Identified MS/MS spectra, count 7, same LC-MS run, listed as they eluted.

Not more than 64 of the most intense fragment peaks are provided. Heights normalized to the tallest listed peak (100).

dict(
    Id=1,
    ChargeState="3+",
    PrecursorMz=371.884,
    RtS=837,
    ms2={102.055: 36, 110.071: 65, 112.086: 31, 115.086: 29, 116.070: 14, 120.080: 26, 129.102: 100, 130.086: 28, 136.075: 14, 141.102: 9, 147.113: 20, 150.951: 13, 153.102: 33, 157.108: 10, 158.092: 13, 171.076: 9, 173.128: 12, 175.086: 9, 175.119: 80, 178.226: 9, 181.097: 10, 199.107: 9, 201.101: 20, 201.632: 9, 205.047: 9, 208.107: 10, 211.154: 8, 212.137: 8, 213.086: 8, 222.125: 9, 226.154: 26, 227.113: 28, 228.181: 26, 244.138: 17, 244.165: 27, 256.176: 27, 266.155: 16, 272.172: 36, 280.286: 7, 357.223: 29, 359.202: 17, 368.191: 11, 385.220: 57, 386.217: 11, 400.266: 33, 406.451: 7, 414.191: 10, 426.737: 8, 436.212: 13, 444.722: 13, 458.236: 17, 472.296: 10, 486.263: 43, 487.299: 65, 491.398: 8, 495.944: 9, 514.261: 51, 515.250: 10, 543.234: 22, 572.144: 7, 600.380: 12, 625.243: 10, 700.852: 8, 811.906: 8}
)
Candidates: {"RVEELSRPK": "confident, 99%"}
Modified residues: none | Cleavages seen: 7 of 8
What each peak is: 102.055 is E immonium | 112.086 is R-NH3 immonium | 120.080 is b2-NH3++ | 129.102 is y1-H2O+ | 130.086 is y1-NH3+ | 147.113 is y1+ | 226.154 is y2-H2O+ | 228.181 is a2+ | 244.165 is y2+ | 256.176 is b2+ | 357.223 is a3+ | 368.191 is b3-NH3+ | 385.220 is b3+ | 400.266 is y3+ | 426.737 is b7-H2O++ | 486.263 is a4+ | 487.299 is y4+ | 514.261 is b4+ | 600.380 is y5+

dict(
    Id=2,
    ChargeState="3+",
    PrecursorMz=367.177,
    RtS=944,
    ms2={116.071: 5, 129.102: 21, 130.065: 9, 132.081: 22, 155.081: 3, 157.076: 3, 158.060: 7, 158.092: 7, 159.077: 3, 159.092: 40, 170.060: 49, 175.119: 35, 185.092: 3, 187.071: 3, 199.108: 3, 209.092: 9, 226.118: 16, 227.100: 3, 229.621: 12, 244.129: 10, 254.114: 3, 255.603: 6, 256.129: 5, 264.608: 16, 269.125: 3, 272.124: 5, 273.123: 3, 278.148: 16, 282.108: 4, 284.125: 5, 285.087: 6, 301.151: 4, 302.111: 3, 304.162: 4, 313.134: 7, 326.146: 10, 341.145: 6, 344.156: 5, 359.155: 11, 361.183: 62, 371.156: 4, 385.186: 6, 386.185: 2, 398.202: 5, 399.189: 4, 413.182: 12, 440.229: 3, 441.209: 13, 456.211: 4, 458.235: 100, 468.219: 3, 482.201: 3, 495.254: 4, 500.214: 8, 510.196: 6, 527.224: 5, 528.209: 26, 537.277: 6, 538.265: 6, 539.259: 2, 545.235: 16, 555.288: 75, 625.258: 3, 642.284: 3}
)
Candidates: {"WDKDPPGER": "confident, 99%"}
Modified residues: none | Cleavages seen: 6 of 8
What each peak is: 155.081 is internal PG | 158.092 is y1-NH3+ | 159.077 is internal GE-CO | 159.092 is W immonium | 175.119 is y1+ | 187.071 is internal GE | 229.621 is y4++ | 244.129 is internal DK | 264.608 is b4-NH3++ | 273.123 is b4++ | 278.148 is y5++ | 284.125 is internal PGE | 302.111 is b2+ | 304.162 is y2+ | 313.134 is b5-NH3++ | 344.156 is y3-NH3+ | 359.155 is internal DKD | 361.183 is y3+ | 413.182 is b3-NH3+ | 440.229 is y4-H2O+ | 441.209 is y4-NH3+ | 456.211 is internal DKDP | 458.235 is y4+ | 527.224 is b4-H2O+ | 528.209 is b4-NH3+ | 537.277 is y5-H2O+ | 538.265 is y5-NH3+ | 545.235 is b4+ | 555.288 is y5+ | 625.258 is b5-NH3+ | 642.284 is b5+

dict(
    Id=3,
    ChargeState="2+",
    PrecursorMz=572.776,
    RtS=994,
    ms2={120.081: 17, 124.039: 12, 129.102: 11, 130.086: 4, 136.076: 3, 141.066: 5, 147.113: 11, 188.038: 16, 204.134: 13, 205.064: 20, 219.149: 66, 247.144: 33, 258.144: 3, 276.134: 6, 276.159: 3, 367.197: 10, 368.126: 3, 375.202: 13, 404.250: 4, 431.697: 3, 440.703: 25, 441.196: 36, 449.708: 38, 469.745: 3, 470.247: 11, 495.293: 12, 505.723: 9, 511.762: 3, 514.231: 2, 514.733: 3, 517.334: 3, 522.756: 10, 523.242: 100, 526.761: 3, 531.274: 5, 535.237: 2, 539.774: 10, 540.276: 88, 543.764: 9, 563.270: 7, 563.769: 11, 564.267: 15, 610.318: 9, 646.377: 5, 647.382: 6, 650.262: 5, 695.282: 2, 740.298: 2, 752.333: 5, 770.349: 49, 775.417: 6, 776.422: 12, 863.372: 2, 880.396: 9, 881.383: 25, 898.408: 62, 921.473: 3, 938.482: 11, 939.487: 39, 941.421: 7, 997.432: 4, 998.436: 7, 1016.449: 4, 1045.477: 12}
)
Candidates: {"VFQC[Carbamidomethyl]DKYGK": "confident, 99%"}
Modified residues: carbamidomethylation on C4 | Cleavages seen: 8 of 8
What each peak is: 120.081 is F immonium | 129.102 is y1-H2O+ | 130.086 is y1-NH3+ | 136.076 is Y immonium | 147.113 is y1+ | 204.134 is y2+ | 219.149 is a2+ | 247.144 is b2+ | 276.134 is internal FQ | 367.197 is y3+ | 375.202 is b3+ | 440.703 is y7-H2O++ | 441.196 is y7-NH3++ | 449.708 is y7++ | 495.293 is y4+ | 514.733 is y8-NH3++ | 523.242 is y8++ | 535.237 is b4+ | 563.769 is p-H2O++ | 564.267 is p-NH3++ | 610.318 is y5+ | 650.262 is b5+ | 752.333 is y6-H2O+ | 770.349 is y6+ | 880.396 is y7-H2O+ | 881.383 is y7-NH3+ | 898.408 is y7+ | 941.421 is b7+ | 998.436 is b8+ | 1045.477 is y8+

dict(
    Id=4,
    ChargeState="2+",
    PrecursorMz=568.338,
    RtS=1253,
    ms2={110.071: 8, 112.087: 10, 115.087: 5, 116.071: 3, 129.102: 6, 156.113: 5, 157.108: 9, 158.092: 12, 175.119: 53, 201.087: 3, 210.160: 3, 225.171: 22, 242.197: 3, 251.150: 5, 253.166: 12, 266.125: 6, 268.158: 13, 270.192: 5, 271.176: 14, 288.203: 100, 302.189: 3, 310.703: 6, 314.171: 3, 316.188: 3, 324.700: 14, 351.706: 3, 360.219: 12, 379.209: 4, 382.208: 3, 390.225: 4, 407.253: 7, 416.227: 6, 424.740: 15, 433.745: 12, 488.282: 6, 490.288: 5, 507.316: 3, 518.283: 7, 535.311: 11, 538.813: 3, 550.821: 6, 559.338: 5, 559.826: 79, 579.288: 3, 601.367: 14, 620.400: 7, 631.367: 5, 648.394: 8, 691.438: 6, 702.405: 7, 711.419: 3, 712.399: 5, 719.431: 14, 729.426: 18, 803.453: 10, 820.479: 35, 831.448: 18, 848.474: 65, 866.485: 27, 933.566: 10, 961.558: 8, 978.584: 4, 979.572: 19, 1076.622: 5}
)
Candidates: {"RLHQLAELR": "confident, 99%"}
Modified residues: none | Cleavages seen: 8 of 8
What each peak is: 110.071 is H immonium | 112.087 is R-NH3 immonium | 157.108 is y1-H2O+ | 158.092 is y1-NH3+ | 175.119 is y1+ | 201.087 is internal AE | 242.197 is a2+ | 251.150 is internal LH | 253.166 is b2-NH3+ | 266.125 is internal HQ | 268.158 is b4++ | 270.192 is b2+ | 271.176 is y2-NH3+ | 288.203 is y2+ | 314.171 is internal LAE | 316.188 is b5-NH3++ | 324.700 is b5++ | 351.706 is b6-NH3++ | 360.219 is b6++ | 379.209 is internal LHQ | 390.225 is b3-NH3+ | 407.253 is b3+ | 416.227 is b7-NH3++ | 424.740 is b7++ | 433.745 is y7++ | 488.282 is y4+ | 490.288 is y8++ | 507.316 is a4+ | 518.283 is b4-NH3+ | 535.311 is b4+ | 559.338 is p-H2O++ | 559.826 is p-NH3++ | 601.367 is y5+ | 620.400 is a5+ | 631.367 is b5-NH3+ | 648.394 is b5+ | 691.438 is a6+ | 702.405 is b6-NH3+ | 711.419 is y6-H2O+ | 712.399 is y6-NH3+ | 719.431 is b6+ | 729.426 is y6+ | 820.479 is a7+ | 831.448 is b7-NH3+ | 848.474 is b7+ | 866.485 is y7+ | 933.566 is a8+ | 961.558 is b8+ | 979.572 is y8+

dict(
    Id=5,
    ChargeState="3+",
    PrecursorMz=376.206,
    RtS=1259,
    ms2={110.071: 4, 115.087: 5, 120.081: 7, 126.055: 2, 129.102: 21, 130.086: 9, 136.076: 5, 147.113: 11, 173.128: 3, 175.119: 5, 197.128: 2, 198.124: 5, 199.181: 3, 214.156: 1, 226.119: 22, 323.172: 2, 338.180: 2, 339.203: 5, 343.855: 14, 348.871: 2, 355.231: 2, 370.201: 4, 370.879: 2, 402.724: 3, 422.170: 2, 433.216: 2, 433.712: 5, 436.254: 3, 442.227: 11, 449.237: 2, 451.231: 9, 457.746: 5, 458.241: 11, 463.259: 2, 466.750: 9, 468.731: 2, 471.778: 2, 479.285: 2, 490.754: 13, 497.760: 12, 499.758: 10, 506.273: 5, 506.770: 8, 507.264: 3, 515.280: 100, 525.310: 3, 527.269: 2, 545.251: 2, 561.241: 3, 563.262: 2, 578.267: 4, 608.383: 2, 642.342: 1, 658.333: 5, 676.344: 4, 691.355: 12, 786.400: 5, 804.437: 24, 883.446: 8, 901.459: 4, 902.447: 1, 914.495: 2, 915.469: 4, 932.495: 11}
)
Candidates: {"PPQILRC[Carbamidomethyl]DK": "confident, 99%"}
Modified residues: carbamidomethylation on C7 | Cleavages seen: 7 of 8
What each peak is: 129.102 is y1-H2O+ | 130.086 is y1-NH3+ | 147.113 is y1+ | 198.124 is internal PQ-CO | 226.119 is internal PQ | 323.172 is b3+ | 339.203 is internal PQI | 343.855 is y8+++ | 355.231 is internal QIL | 370.201 is p-H2O+++ | 402.724 is y6++ | 422.170 is y3+ | 436.254 is b4+ | 457.746 is y7-H2O++ | 458.241 is y7-NH3++ | 466.750 is y7++ | 490.754 is b8++ | 506.273 is y8-H2O++ | 506.770 is y8-NH3++ | 515.280 is y8++ | 545.251 is internal LRC[Carbamidomethyl]D | 561.241 is y4-NH3+ | 578.267 is y4+ | 691.355 is y5+ | 804.437 is y6+ | 914.495 is y7-H2O+ | 915.469 is y7-NH3+ | 932.495 is y7+

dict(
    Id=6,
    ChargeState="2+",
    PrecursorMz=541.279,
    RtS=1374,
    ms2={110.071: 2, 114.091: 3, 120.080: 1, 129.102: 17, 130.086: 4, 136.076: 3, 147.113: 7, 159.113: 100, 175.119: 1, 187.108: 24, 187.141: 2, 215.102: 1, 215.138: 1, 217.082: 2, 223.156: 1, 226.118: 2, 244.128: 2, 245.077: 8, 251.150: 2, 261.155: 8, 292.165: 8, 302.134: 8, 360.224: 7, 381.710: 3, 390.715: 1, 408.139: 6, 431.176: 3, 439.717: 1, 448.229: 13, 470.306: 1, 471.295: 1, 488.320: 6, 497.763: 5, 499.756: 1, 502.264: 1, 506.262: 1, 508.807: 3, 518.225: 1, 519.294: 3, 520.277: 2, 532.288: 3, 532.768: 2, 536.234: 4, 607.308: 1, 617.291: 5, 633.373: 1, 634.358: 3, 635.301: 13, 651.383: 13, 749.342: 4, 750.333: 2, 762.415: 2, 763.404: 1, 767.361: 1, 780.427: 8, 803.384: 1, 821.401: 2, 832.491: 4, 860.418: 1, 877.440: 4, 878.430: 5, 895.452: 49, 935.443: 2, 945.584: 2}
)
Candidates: {"SVDEYKVNK": "confident, 99%"}
Modified residues: none | Cleavages seen: 8 of 8
What each peak is: 129.102 is y1-H2O+ | 130.086 is y1-NH3+ | 136.076 is Y immonium | 147.113 is y1+ | 159.113 is a2+ | 187.108 is b2+ | 215.102 is internal VD | 217.082 is internal DE-CO | 244.128 is y2-NH3+ | 245.077 is internal DE | 261.155 is y2+ | 292.165 is internal YK | 302.134 is b3+ | 360.224 is y3+ | 381.710 is y6-H2O++ | 390.715 is y6++ | 408.139 is internal DEY | 431.176 is b4+ | 439.717 is y7-NH3++ | 448.229 is y7++ | 470.306 is y4-H2O+ | 471.295 is y4-NH3+ | 488.320 is y4+ | 497.763 is y8++ | 520.277 is internal EYKV | 532.768 is p-NH3++ | 536.234 is internal DEYK | 634.358 is y5-NH3+ | 651.383 is y5+ | 762.415 is y6-H2O+ | 763.404 is y6-NH3+ | 780.427 is y6+ | 821.401 is b7+ | 877.440 is y7-H2O+ | 878.430 is y7-NH3+ | 895.452 is y7+ | 935.443 is b8+

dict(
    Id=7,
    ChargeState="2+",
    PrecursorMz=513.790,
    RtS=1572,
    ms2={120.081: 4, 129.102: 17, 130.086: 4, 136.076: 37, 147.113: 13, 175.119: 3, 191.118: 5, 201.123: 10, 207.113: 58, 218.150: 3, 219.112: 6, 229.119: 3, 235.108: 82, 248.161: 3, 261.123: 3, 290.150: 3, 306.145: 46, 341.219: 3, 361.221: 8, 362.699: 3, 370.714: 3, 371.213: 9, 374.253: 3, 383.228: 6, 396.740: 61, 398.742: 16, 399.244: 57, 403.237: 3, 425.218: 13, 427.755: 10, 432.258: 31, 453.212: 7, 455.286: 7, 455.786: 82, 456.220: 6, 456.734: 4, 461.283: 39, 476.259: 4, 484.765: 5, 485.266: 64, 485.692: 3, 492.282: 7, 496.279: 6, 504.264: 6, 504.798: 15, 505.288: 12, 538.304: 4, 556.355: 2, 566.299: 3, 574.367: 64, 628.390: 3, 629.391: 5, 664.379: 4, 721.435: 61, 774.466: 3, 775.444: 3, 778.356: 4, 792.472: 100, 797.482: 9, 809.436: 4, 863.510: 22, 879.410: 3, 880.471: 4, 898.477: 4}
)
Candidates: {"YAAFLSRAK": "confident, 99%"}
Modified residues: none | Cleavages seen: 8 of 8
What each peak is: 120.081 is F immonium | 129.102 is y1-H2O+ | 130.086 is y1-NH3+ | 136.076 is Y immonium | 147.113 is y1+ | 191.118 is internal AF-CO | 201.123 is y2-NH3+ | 207.113 is a2+ | 218.150 is y2+ | 219.112 is internal AF | 235.108 is b2+ | 290.150 is internal AAF | 306.145 is b3+ | 361.221 is y6++ | 374.253 is y3+ | 396.740 is y7++ | 403.237 is internal AAFL | 425.218 is a4+ | 432.258 is y8++ | 453.212 is b4+ | 461.283 is y4+ | 538.304 is a5+ | 556.355 is y5-H2O+ | 566.299 is b5+ | 574.367 is y5+ | 721.435 is y6+ | 774.466 is y7-H2O+ | 775.444 is y7-NH3+ | 792.472 is y7+ | 809.436 is b7+ | 863.510 is y8+ | 880.471 is b8+

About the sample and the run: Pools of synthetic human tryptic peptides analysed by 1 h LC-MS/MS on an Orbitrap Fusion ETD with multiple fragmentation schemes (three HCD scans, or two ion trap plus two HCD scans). Fragmentation by HCD. No biological sample was used; the peptides were synthesised.